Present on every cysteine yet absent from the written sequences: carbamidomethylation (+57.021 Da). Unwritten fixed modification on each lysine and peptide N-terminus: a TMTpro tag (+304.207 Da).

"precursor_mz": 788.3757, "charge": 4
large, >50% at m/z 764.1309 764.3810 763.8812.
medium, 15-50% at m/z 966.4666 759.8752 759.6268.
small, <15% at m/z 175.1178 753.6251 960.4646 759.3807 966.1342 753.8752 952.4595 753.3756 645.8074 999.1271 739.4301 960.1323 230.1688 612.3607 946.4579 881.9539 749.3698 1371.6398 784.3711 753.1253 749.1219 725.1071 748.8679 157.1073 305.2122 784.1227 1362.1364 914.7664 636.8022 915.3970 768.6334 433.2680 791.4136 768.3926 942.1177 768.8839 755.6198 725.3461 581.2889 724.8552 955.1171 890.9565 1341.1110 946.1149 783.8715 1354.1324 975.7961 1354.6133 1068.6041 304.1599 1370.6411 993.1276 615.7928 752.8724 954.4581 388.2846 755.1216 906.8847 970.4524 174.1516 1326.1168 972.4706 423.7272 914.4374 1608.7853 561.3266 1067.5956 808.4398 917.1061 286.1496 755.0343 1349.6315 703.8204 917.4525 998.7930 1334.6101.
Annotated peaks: y(1)-H2O 157.1073, y(1) 175.1178, y(2)-H2O 286.1496, y(2) 304.1599, whole tag 305.2122, y(6)^2+ 423.7272, b(1) 433.2680, b(2) 561.3266, y(8)^2+ 581.2889, b(5)^2+ 612.3607, y(9)-H2O^2+ 636.8022, y(9)^2+ 645.8074, precursor-H3PO4^4+ 763.8812, precursor-H3PO4^4+ M+1 764.1309, precursor-H3PO4^4+ M+2 764.3810, precursor-H2O^4+ 783.8715, precursor-NH3^4+ 784.1227, precursor-NH3^4+ M+1 784.3711, b(4) 791.4136, b(10)-H3PO4^2+ 881.9539, y(14)-H3PO4^2+ 915.3970
Best hit: QQTEKPES[+79.9663]EDEWERTERER
Confidence: 0.98
Modified residues: phosphorylation on S8 | Elemental formula: C116[13C]14H207N34[15N]4O50P | Calculated mass: 3149.4912 Da | Precursor mass error: -5.5 ppm | Explained intensity: 54% | Protein: Pre-mRNA-splicing factor ATP-dependent RNA helicase DHX16 (DHX16, O60231) | Residues: 153-171 | Organism: Homo sapiens | Neutral mass: 3149.474 Da | Residues whose order the peaks leave open: T3-E4, P6-D10, W12-E13, R14-R17

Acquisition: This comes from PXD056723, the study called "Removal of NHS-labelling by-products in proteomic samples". Organisms in this study: Homo sapiens and Bos taurus. Recorded for this sample: strain: Expi293; material: cell line tryptic peptides; treatment: pooled quench conditions; extract: phosphopeptide enriched (Zr IMAC); pooled channels: Tris, hydroxylamine, methylamine quench. The protein sample was treated with trypsin for digestion. The spectra come from Orbitrap Ascend, and fragmentation was by HCD.